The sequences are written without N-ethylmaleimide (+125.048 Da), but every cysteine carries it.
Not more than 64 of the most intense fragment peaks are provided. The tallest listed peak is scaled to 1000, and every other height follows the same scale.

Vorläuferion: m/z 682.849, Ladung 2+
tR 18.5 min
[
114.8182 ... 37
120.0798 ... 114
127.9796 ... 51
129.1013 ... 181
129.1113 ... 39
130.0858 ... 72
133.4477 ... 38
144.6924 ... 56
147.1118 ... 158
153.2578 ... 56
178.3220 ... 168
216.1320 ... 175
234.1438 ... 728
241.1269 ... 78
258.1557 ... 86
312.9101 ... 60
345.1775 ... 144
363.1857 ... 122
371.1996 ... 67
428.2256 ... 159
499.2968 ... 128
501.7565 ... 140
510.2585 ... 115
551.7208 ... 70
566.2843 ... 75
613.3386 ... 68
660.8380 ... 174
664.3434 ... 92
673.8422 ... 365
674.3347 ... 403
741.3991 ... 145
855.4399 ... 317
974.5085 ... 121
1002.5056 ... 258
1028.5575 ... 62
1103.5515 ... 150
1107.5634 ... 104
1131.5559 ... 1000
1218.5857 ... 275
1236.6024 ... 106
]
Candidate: TRIQNQNFESK
Probability correct: 99%
Theoretical neutral mass: 1363.6844 Da
Share of listed intensity explained: 84%
Identified fragments: 147.1118 = y1, 234.1438 = y2, 363.1857 = y3, 510.2585 = y4, 258.1557 = b2, 499.2968 = b4, 613.3386 = b5, 741.3991 = b6, 371.1996 = b6^2+, 855.4399 = b7, 428.2256 = b7^2+, 1002.5056 = b8, 501.7565 = b8^2+, 1131.5559 = b9, 566.2843 = b9^2+, 1218.5857 = b10, 129.1013 = y1-18, 130.0858 = y1-17, 216.1320 = y2-18, 345.1775 = y3-18, 241.1269 = b2-17, 974.5085 = a8, 1103.5515 = a9, 673.8422 = p-18^2+, 674.3347 = p-17^2+, 120.0798 = Imm-F, 129.1113 = Imm-R

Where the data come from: Species listed for the study: Yarrowia lipolytica and Rhodotorula toruloides. Conditions of this sample: strain: IFO0880; material: cells; method: label-free data-dependent acquisition, Orbitrap Fusion Lumos. Proteins were cut into peptides with trypsin. Fragmentation | HCD.